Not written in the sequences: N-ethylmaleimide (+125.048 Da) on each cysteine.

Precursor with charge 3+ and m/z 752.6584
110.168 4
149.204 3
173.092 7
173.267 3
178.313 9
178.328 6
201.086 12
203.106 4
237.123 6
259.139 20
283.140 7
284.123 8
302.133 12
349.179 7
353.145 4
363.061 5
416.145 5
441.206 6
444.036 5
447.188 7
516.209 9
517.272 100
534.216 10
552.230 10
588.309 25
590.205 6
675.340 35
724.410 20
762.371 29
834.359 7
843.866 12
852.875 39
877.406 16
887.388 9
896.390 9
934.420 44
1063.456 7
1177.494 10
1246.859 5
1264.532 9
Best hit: AETYSPANASSGGEGDSSAPASSR (prob. 0.99)
Modified residues: none
Explained intensity: 83%
Cleavages seen: 15 of 23
Observed mass: 2254.953 Da
Peaks accounted for: 173.09 = a2, 201.09 = b2, 259.14 = y5^2, 283.14 = internal-PAN, 284.12 = b3-H2O, 302.13 = b3, 349.18 = y3, 441.21 = internal-PANAS, 447.19 = b4-H2O, 517.27 = y5, 534.22 = b5-H2O, 552.23 = b5, 588.31 = y6, 675.34 = y7, 762.37 = y8, 834.36 = b8, 843.87 = y19-H2O^2, 852.88 = y19^2, 877.41 = y9, 887.39 = b9-H2O, 896.39 = y20^2, 934.42 = y10, 1063.46 = y11, 1177.49 = y13, 1264.53 = y14

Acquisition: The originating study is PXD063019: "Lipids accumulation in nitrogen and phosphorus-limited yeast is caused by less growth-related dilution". Species in the dataset: Yarrowia lipolytica and Rhodotorula toruloides. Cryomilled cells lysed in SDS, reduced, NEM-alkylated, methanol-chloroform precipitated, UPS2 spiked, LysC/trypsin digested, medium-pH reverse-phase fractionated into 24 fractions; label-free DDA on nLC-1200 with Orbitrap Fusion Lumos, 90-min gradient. Sample conditions: strain: IFO0880; material: cells; method: label-free data-dependent acquisition, Orbitrap Fusion Lumos. The enzyme used for digestion was trypsin. Ions fragmented via HCD.